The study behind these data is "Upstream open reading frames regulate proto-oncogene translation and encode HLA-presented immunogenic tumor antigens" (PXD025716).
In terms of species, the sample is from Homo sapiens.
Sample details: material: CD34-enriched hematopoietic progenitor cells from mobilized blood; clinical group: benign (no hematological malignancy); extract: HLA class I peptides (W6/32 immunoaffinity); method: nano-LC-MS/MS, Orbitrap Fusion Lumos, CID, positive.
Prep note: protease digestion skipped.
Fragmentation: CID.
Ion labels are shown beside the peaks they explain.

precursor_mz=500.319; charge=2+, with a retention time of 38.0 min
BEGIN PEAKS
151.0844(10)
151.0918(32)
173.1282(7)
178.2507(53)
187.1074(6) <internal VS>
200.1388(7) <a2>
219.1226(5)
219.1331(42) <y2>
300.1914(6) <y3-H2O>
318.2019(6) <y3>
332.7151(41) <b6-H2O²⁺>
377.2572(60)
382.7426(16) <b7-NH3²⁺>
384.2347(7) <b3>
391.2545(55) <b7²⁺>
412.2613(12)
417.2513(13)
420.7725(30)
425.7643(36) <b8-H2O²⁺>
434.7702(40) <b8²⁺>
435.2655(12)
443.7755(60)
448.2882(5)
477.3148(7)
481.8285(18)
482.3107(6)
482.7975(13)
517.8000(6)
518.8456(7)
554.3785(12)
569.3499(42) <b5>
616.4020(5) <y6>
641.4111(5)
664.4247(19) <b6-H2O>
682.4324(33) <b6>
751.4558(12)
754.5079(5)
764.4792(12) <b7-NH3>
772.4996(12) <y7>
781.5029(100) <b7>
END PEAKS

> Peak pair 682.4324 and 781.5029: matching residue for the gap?
The match is valine (V): gap 99.0705, residue mass 99.0684.

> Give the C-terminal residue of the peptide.
Leucine or isoleucine, L/I.

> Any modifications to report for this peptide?
No, there is none to report.

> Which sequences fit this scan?
NIRGKLVSL
Certainty: 99%
Lower-ranked matches: none

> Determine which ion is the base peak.
The ion observed at m/z 781.5029 is b7. It represents the first 7 residues (NIRGKLV), charge 1+.